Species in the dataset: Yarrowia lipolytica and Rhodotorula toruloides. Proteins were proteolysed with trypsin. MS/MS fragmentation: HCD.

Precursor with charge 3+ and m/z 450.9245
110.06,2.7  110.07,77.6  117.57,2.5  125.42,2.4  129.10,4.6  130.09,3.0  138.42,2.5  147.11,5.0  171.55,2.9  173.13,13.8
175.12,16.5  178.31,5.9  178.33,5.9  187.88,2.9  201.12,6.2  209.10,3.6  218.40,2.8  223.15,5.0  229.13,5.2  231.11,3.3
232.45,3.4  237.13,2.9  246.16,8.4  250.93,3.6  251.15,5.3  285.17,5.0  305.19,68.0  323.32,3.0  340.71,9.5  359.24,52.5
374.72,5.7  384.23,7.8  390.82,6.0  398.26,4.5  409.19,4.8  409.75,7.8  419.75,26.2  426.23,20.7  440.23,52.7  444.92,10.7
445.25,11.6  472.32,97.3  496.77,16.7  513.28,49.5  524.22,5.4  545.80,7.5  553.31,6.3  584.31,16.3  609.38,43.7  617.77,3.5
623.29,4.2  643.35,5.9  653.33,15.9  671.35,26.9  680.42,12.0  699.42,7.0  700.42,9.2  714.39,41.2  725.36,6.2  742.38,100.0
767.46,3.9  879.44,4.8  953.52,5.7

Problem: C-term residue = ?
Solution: Arginine [R].

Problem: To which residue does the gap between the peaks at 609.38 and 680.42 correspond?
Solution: They sit 71.04 apart, and that matches alanine (A) (residue mass 71.04).

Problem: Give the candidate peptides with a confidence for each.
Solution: RQIDASAHLLAR - 0.99

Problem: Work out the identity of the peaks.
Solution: 742.38 -> b7, 472.32 -> y4, 110.07 -> imm. H, 305.19 -> y5^2, 440.23 -> b8^2, 359.24 -> y3, 513.28 -> b4, 609.38 -> y5, 714.39 -> a7, 671.35 -> b6, 419.75 -> y8^2, 496.77 -> b9^2, 175.12 -> y1, 584.31 -> b5, 653.33 -> b6-H2O, 680.42 -> y6, 445.25 -> parent-NH3^3, 444.92 -> parent-H2O^3, 340.71 -> y6^2, 246.16 -> y2, 384.23 -> y7^2, 553.31 -> b10^2, 725.36 -> b7-NH3, 643.35 -> a6, 953.52 -> y9, 251.15 -> int(HL), 229.13 -> y2-NH3, 285.17 -> b2, 223.15 -> int(HL-CO), 879.44 -> b8, 398.26 -> b3, 767.46 -> y7, 209.10 -> int(AH)

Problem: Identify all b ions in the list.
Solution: b2, b3, b4, b5, b6, b7, b8, b9 and b10.

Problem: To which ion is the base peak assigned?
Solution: You are looking at b7 at m/z 742.38, which corresponds to the first 7 residues (RQIDASA), charge 1+.

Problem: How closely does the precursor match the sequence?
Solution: m/z (calc) = 450.9249; error = -0.8 ppm.